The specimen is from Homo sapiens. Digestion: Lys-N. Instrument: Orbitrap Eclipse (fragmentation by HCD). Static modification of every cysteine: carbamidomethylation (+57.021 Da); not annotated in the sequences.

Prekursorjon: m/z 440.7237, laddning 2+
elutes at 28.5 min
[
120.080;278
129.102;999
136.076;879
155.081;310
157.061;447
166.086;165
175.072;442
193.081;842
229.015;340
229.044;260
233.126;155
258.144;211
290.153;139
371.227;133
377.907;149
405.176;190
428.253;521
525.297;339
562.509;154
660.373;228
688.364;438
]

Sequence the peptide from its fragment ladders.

The precursor ion at m/z 440.7237 carries charge 2+, so its neutral mass is 879.433 Da.

From a start of one proton (1.007), the b ions read from the N-terminal end:
b2 258.144: +257.137 = a gap that fits E + K, or R + T (order open)
b3 371.227: +113.083 = L/I
b4 428.253: +57.026 = G
b5 525.297: +97.044 = P
b6 688.364: +163.067 = Y
From: last b ion; to: whole peptide (MH+ - H2O); difference: 174.07 = possibly S + S

Result: <257.137>LGPY<174.07>, incomplete where a mass is shown. L = Leu or Ile.

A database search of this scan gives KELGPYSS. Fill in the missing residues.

257.137: KE, 257.138 by calculation
174.07: SS, 174.064 by calculation
The peptide's calculated mass is 879.434 Da.

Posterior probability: 0.99
Fragment assignments: [(136.076, "Imm-Y"), (155.081, "GP internal"), (175.072, "y2-H2O"), (193.081, "y2"), (258.144, "b2"), (371.227, "b3"), (405.176, "GPYS internal"), (428.253, "b4"), (525.297, "b5"), (660.373, "a6"), (688.364, "b6")]